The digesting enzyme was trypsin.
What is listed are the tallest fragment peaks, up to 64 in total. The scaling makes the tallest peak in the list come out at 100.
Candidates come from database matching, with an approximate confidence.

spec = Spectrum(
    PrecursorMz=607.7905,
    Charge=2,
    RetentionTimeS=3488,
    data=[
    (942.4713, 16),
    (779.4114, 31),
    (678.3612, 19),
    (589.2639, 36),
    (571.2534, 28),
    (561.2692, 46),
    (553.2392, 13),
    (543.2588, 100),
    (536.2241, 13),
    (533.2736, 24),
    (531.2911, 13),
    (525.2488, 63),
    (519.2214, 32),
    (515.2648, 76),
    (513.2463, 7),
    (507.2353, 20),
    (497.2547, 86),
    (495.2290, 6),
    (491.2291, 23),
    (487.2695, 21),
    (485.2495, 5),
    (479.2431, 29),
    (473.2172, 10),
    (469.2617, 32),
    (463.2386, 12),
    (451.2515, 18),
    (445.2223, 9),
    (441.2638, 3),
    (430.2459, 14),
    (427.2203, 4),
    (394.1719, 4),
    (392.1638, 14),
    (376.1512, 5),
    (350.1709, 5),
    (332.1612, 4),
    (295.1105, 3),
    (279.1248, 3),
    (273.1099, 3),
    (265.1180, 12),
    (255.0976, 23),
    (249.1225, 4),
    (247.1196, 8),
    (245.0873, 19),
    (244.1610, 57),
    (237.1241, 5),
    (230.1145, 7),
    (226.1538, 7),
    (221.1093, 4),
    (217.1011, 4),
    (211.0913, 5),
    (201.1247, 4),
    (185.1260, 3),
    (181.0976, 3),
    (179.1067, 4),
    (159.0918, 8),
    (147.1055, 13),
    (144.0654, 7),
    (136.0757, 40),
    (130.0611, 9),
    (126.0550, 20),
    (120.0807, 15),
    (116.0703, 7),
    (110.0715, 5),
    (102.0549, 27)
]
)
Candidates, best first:
1. [+42.0106]-TEYTFTWPK	near certain
Calculated monoisotopic mass: 1213.5655 Da
Intensity explained: 25%
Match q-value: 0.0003
Order not shown by the fragments: P8-K9
Marked peaks:
244.1610: y2 +PK
430.2459: y3 +W
531.2911: y4 +T
678.3612: y5 +F
779.4114: y6 +T
942.4713: y7 +Y
144.0654: b1 +[+42.0106]-T
273.1099: b2 +E
226.1538: y2-H2O
255.0976: b2-H2O
116.0703: a1
332.1612: TFT-H2O internal
350.1709: TFT internal
102.0549: imm. E
120.0807: imm. F
136.0757: imm. Y
159.0918: imm. W